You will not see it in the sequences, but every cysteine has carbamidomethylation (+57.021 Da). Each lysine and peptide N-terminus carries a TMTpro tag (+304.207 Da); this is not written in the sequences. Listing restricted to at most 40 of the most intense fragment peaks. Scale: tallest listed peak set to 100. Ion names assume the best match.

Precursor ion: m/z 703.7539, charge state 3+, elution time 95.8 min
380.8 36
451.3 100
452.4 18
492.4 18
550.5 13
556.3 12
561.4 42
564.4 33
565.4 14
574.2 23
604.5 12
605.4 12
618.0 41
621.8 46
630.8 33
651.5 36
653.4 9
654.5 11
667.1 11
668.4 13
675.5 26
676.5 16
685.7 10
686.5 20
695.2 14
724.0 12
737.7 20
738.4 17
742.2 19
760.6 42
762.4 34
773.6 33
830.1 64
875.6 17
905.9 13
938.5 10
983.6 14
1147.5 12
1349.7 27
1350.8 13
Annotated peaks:
451.3 → y1
564.4 → y2
760.6 → y4
380.8 → y4^2+
875.6 → y5
737.7 → y10^2+
561.4 → b7^2+
618.0 → b8^2+
1349.7 → b9
675.5 → b9^2+
724.0 → b10^2+
773.6 → b11^2+
830.1 → b12^2+
550.5 → y7-H2O^2+
565.4 → y2 13C
1350.8 → b9 13C
Plausible peptides:
1) FAIELNELDPVLK	near certain
Chemical formula: C86[13C]14H163N17[15N]4O27
Explained intensity: 55%
Backbone bonds with an ion: 7 of 12
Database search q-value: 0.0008
Protein match: Oxysterol-binding protein-related protein 6 (OSBPL6, Q9BZF3)
Location: 831-843
Protein's organism: Homo sapiens
Residues the ladder does not order: F1-I3, E4-E7

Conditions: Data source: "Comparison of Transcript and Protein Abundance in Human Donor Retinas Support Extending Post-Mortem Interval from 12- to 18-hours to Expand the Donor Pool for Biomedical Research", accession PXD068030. This one is from Homo sapiens. Experimental condition: material: retina (macular punch inferior to fovea); mixed in multiplex: post-mortem interval 12 h and 18 h, 7 donors; fraction: high pH fraction 29% acetonitrile. Digestion of the proteins employed trypsin. The mass spectrometer used was Orbitrap Eclipse, with CID as the fragmentation method. Fragment m/z values are accurate only to about 0.5.